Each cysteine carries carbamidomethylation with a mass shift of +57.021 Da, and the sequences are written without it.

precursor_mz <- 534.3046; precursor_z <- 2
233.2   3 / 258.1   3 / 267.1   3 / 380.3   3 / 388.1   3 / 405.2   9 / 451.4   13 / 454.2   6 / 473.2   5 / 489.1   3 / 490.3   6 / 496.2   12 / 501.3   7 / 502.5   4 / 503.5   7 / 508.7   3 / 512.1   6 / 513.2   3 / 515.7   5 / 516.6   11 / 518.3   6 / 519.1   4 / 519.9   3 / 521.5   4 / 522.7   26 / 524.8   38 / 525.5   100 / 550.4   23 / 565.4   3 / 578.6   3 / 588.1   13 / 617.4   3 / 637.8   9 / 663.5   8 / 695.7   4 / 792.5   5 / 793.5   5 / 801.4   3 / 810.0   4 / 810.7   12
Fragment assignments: 258.1 [b2+] | 267.1 [y2+] | 380.3 [y3+] | 405.2 [b3+] | 451.4 [y4+] | 490.3 [a4+] | 518.3 [b4+] | 525.5 [precursor-H2O++] | 550.4 [y5+] | 617.4 [b5+] | 663.5 [y6+] | 810.7 [y7+]
Peptide call: CPFIVALNK[Label:13C(6)]
ID confidence: 99%
Lower-ranked matches: none
Modified residues: a heavy SILAC label on K9 | Monoisotopic mass: 1066.5941 Da | Precursor mass error: +0.5 ppm | Backbone bonds with an ion: 6 of 8 | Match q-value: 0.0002 | Observed mass: 1066.595 Da

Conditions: The origin of the sample is Mus musculus. Experimental condition: strain: TtT/GF; material: cultured cells; silac mix: vehicle (light) and TGFβ (heavy); fraction: fraction 20. Proteins were subjected to digestion with trypsin. Note that the instrument was LTQ Orbitrap. Fragments were measured at unit resolution, so match them within 0.5 m/z.